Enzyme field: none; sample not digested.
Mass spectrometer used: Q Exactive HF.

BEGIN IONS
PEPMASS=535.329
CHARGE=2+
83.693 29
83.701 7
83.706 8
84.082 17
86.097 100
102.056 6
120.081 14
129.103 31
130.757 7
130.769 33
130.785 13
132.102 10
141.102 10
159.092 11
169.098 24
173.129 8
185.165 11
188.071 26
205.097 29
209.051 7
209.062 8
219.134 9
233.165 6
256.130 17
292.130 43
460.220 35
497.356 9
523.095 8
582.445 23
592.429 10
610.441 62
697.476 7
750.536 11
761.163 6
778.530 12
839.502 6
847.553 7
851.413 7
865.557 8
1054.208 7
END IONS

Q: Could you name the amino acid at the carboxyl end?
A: That is tryptophan (W).

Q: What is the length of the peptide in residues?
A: A total of 9 residues.

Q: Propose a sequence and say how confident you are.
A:
* RVLKIPASW: 0.99

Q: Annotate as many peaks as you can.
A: 84.082 -> immonium K-NH3, 86.097 -> immonium L/I, 141.102 -> int(PA-CO), 159.092 -> immonium W, 169.098 -> int(PA), 205.097 -> y1+, 256.130 -> int(PAS), 292.130 -> y2+, 460.220 -> y4+, 497.356 -> b4+, 582.445 -> a5+, 592.429 -> b5-H2O+, 610.441 -> b5+, 750.536 -> a7+, 778.530 -> b7+, 847.553 -> b8-H2O+, 865.557 -> b8+

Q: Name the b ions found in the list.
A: b4, b5, b7 and b8.